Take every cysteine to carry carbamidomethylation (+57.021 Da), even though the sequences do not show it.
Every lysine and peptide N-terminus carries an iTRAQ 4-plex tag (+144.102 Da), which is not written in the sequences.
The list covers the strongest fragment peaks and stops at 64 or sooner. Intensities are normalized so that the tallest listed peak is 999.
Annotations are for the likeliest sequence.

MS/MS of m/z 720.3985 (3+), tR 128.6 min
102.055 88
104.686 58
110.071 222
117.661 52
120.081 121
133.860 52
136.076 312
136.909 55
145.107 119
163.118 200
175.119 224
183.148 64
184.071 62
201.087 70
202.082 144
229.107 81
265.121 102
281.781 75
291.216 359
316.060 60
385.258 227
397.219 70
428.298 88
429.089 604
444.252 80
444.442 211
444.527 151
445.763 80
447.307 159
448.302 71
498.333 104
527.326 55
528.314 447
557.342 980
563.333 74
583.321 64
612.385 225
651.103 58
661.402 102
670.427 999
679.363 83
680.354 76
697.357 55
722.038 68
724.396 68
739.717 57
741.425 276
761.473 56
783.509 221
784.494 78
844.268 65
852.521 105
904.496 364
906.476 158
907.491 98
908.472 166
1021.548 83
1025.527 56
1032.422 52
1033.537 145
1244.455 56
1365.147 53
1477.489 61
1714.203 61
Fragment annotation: y_1 +R (175.119) | y_3 +PI (385.258) | y_4 +I (498.333) | y_5 +N (612.385) | y_6 +E (741.425) | y_7 +Y (904.496) | y_8 +E (1033.537) | b_3 +GLI (428.298) | b_4 +E (557.342) | b_5 +I (670.427) | b_6 +I (783.509) | y_6-NH3 (724.396) | b_7-H2O (852.521) | internal SN-H2O (184.071) | internal AE (201.087) | internal SN (202.082) | E immonium (102.055) | Y immonium (136.076)
Potential peptides:
  GLIEIISNAAEYENIPIR [almost certain, 99%]
Elemental formula: C94[13C]3H159N24[15N]O30 | Calculated mass: 2158.1756 Da | Mass error: -0.9 ppm | Matched intensity: 47% | Cleavages seen: 11 of 17 | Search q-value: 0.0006 | Observed mass: 2158.174 Da

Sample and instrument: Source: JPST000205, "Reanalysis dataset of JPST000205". The sample is from Homo sapiens. iTRAQ 4-plex labelled peptides from HCT116 clones, SCX fractionation, reversed-phase LC-MS/MS on LTQ Orbitrap Velos with HCD (and CID) fragmentation. Experimental condition: strain: HCT116; material: cells; health: colorectal cancer; itraq mix: metastatic clone (116, 117) vs non-metastatic parent clone (114, 115). Enzyme used for proteolysis: trypsin. Tandem mass spectra were obtained on LTQ Orbitrap Velos.